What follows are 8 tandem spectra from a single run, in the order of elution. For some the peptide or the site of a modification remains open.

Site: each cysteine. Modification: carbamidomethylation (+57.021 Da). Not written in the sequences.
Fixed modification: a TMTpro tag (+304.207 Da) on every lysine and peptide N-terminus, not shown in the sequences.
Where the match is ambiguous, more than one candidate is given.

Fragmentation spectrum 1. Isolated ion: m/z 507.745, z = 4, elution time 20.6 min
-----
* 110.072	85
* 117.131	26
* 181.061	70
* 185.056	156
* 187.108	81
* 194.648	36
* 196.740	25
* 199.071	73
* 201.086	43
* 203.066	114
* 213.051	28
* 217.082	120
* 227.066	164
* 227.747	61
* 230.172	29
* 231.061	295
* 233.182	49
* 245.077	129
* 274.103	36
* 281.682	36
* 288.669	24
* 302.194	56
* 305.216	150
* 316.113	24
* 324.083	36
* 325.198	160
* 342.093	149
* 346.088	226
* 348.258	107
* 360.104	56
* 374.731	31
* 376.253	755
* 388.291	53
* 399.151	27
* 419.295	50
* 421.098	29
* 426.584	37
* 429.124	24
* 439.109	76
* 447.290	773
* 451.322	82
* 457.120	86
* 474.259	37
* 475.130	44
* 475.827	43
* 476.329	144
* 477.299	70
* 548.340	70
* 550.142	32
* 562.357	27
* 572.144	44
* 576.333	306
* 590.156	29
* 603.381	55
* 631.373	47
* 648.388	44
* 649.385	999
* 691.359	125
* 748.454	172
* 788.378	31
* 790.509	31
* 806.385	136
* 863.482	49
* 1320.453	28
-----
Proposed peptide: AAEDDEDDDVDT[Dehydrated]K - 60% or AAEDDEDDDVD[Dehydrated]TK - 25%
Positional isomers that this scan does not fully resolve.
Measured neutral mass: 2026.951 Da
Ion assignments, taking the likeliest candidate: 181.061 is internal-DT[Dehydrated]-H2O, 199.071 is internal-DT[Dehydrated], 201.086 is internal-AE, 203.066 is internal-DD-CO, 217.082 is internal-ED-CO, 227.066 is internal-ED-H2O, 231.061 is internal-DD, 245.077 is internal-ED, 305.216 is whole tag, 316.113 is internal-AED, 325.198 is y3²⁺, 342.093 is internal-EDD-H2O, 346.088 is internal-DDD, 348.258 is a1, 360.104 is internal-EDD, 374.731 is y4²⁺, 376.253 is b1, 419.295 is a2, 447.290 is b2, 451.322 is y1, 475.130 is internal-DDED, 548.340 is a3, 576.333 is b3, 631.373 is y3-H2O, 649.385 is y3, 691.359 is b4, 748.454 is y4, 788.378 is b5-H2O, 806.385 is b5, 863.482 is y5

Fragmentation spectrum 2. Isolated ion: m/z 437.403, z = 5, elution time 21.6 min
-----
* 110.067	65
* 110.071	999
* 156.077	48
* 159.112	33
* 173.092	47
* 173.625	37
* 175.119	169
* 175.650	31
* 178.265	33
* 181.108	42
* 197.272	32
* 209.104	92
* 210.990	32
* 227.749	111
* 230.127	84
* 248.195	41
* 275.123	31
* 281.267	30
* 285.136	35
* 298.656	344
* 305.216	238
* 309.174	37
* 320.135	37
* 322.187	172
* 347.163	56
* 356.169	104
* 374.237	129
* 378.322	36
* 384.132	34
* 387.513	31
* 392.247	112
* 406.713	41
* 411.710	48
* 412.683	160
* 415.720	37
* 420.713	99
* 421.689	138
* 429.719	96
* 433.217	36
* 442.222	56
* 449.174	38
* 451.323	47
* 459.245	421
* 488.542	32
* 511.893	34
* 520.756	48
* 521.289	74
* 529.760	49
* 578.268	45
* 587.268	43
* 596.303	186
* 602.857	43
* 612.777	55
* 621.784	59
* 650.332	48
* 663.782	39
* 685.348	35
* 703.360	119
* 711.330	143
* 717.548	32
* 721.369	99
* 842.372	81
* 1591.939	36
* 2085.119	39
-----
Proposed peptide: SEEAHAEDS[Dehydrated]VMDHHFR - 45% or SEEAHAED[Dehydrated]SVMDHHFR - 25% or SEEAHAE[Dehydrated]DSVMDHHFR - 20%
Positional isomers that this scan does not fully resolve.
Measured neutral mass: 2181.979 Da
Ion assignments, taking the likeliest candidate: 110.071 is Imm-H, 175.119 is y1, 181.108 is internal-AH-CO, 209.104 is internal-AH, 230.127 is y3²⁺, 275.123 is internal-HH, 285.136 is internal-HF, 298.656 is y4²⁺, 305.216 is whole tag, 322.187 is y2, 347.163 is y5-H2O²⁺, 356.169 is y5²⁺, 384.132 is internal-MDH, 392.247 is b1, 412.683 is y6-H2O²⁺, 420.713 is b5-H2O²⁺, 421.689 is y6²⁺, 429.719 is b5²⁺, 442.222 is y3-NH3, 459.245 is y3, 511.893 is y13³⁺, 520.756 is b7-H2O²⁺, 521.289 is b2, 529.760 is b7²⁺, 578.268 is b8-H2O²⁺, 587.268 is b8²⁺, 596.303 is y4, 612.777 is b9-H2O²⁺, 621.784 is b9²⁺, 650.332 is b3, 703.360 is b4-H2O, 711.330 is y5, 721.369 is b4, 842.372 is y6

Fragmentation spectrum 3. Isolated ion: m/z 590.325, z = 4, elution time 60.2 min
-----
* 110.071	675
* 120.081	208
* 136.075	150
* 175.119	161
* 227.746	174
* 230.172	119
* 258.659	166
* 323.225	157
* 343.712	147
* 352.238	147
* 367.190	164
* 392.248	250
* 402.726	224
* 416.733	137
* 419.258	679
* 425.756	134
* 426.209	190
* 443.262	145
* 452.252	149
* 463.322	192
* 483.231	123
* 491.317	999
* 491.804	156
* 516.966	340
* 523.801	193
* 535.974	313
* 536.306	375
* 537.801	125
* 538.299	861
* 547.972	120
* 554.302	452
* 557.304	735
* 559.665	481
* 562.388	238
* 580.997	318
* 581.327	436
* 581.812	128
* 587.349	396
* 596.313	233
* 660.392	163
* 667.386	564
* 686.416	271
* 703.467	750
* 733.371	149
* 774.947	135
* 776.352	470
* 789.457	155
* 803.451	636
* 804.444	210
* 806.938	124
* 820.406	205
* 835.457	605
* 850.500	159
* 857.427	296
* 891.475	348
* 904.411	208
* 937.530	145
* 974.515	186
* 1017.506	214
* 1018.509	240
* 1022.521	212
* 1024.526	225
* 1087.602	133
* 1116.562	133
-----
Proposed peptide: NPAVQAGSIVVLQGGEETQR with an M+1 precursor - 90%
Measured neutral mass: 2357.271 Da (M+1 peak)
Ion assignments: 175.119 is y1, 419.258 is b1, 587.349 is b3, 686.416 is b4, 776.352 is y7, 904.411 is y8, 1017.506 is y9, 1018.509 is y9+i, 1116.562 is y10

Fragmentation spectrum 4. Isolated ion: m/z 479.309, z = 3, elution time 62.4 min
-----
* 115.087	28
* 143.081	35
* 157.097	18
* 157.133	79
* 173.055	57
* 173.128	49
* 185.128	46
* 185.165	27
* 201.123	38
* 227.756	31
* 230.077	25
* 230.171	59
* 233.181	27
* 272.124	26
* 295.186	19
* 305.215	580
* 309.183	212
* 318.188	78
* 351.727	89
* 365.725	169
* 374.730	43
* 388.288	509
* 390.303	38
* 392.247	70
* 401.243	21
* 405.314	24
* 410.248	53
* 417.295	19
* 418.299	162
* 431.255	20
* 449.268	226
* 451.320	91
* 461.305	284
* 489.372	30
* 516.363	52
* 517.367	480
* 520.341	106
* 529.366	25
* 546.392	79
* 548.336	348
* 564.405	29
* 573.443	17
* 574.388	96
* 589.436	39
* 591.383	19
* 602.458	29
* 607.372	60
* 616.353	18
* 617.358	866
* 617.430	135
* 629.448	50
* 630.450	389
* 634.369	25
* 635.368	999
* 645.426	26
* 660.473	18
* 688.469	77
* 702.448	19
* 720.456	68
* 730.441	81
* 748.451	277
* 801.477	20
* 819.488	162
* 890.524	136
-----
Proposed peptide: no peptide assigned
Measured neutral mass: 1434.905 Da

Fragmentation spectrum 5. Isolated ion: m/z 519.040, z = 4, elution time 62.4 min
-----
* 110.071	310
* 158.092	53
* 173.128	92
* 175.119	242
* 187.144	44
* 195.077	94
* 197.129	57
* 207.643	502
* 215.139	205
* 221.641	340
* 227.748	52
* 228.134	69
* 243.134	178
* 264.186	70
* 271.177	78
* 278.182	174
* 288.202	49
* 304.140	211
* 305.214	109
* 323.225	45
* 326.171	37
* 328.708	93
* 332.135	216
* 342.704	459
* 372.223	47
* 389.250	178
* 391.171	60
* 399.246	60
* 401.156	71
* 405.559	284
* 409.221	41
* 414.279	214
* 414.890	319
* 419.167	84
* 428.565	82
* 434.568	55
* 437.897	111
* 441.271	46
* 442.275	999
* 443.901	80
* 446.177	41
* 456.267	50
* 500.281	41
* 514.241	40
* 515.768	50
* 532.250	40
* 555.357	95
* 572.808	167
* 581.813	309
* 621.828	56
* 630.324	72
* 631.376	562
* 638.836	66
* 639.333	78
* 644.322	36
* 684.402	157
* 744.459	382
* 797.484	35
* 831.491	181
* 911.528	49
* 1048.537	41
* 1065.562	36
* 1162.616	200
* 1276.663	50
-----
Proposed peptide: HLEINPD[Dehydrated]HSIIETLR - 85%
Measured neutral mass: 2072.131 Da
Ion assignments: 110.071 is Imm-H, 158.092 is y1-NH3, 175.119 is y1, 187.144 is internal-TL-CO, 195.077 is internal-PD[Dehydrated], 197.129 is internal-TL-H2O, 215.139 is internal-TL, 221.641 is b1²⁺, 228.134 is internal-IN, 243.134 is internal-LE, 271.177 is y2-NH3, 278.182 is b2²⁺, 288.202 is y2, 305.214 is whole tag, 332.135 is internal-PD[Dehydrated]H, 342.704 is b3²⁺, 372.223 is y3-NH3, 389.250 is y3, 399.246 is b4²⁺, 414.279 is a1, 414.890 is b8³⁺, 419.167 is internal-PD[Dehydrated]HS, 442.275 is b1, 443.901 is b9³⁺, 446.177 is internal-NPD[Dehydrated]H, 456.267 is b5²⁺, 500.281 is y4-H2O, 532.250 is internal-PD[Dehydrated]HSI, 555.357 is b2, 572.808 is y10-H2O²⁺, 581.813 is y10²⁺, 621.828 is b8²⁺, 630.324 is y11-NH3²⁺, 631.376 is y5, 638.836 is y11²⁺, 639.333 is y11²⁺+i, 684.402 is b3, 744.459 is y6, 797.484 is b4, 831.491 is y7, 911.528 is b5, 1048.537 is y9-NH3, 1065.562 is y9, 1162.616 is y10, 1276.663 is y11

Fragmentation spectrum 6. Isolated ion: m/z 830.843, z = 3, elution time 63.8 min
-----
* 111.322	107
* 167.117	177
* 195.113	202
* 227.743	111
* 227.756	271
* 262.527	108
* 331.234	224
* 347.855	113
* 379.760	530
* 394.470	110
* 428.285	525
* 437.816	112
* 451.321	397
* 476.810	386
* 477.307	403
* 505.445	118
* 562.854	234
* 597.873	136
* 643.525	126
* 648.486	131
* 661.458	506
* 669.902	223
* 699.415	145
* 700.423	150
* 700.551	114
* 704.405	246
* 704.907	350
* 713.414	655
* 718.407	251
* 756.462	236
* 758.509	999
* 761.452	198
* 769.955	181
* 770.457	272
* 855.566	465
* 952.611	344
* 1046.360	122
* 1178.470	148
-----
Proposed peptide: TKN[Deamidated]GIAGSSLPPPPIK - 98%
Measured neutral mass: 2489.507 Da
Ion assignments: 167.117 is internal-PP-CO, 195.113 is internal-PP, 331.234 is y3²⁺, 379.760 is y4²⁺, 428.285 is y5²⁺, 451.321 is y1, 476.810 is y6²⁺, 477.307 is b3²⁺, 597.873 is b6²⁺, 661.458 is y3, 669.902 is b8²⁺, 704.405 is b9-H2O²⁺, 704.907 is b9-NH3²⁺, 713.414 is b9²⁺, 758.509 is y4, 761.452 is b10-NH3²⁺, 769.955 is b10²⁺, 770.457 is b10²⁺+i, 855.566 is y5, 952.611 is y6

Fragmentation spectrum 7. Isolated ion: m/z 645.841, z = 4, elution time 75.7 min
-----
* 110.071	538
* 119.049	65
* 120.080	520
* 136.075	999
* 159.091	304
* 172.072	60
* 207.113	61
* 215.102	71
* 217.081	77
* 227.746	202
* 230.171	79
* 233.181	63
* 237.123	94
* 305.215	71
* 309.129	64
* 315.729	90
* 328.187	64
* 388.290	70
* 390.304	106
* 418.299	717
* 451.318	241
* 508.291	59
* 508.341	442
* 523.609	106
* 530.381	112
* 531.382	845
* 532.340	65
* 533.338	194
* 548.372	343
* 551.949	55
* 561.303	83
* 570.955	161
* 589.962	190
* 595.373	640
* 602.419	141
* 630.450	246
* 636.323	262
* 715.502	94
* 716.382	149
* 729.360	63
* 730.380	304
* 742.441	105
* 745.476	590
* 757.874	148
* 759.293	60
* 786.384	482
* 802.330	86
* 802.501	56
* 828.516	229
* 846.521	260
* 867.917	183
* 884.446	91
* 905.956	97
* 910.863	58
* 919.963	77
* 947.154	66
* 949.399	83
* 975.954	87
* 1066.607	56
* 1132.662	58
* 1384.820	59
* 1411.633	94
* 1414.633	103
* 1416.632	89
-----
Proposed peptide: no peptide assigned
Measured neutral mass: 2579.335 Da

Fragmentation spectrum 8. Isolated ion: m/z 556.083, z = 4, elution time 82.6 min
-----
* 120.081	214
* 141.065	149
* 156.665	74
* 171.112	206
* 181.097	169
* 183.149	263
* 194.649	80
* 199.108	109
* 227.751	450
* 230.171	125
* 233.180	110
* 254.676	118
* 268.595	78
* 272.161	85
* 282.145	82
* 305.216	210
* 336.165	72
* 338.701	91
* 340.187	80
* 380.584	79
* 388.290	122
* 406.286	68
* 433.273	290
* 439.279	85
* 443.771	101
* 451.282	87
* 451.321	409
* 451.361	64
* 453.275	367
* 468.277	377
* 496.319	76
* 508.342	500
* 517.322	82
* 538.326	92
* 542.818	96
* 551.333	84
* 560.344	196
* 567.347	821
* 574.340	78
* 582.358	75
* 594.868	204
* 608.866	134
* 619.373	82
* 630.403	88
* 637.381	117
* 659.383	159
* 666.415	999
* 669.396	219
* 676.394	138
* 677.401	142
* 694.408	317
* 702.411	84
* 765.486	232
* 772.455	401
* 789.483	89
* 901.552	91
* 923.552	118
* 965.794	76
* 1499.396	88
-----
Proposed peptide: not identified
Measured neutral mass: 2220.303 Da

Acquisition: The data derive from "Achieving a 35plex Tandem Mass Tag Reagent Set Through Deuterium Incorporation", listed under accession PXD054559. Taxonomy: Homo sapiens. The study extends TMTpro isobaric tagging to a 35-plex set by adding deuterium-containing reporter variants, normalising non-deuterated and deuterated channels as separate sub-plexes joined by a bridge channel. The approach was applied to compare protein expression between human cell lines and to a cysteine chemoproteomics experiment for compounds binding Pin1 cysteine-113. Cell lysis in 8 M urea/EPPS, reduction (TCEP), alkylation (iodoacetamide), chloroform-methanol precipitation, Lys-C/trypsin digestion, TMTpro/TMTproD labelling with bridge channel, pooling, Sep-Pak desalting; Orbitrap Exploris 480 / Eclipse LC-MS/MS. Sample details: material: cells. Digestion was done with trypsin. The spectra were recorded with HCD fragmentation.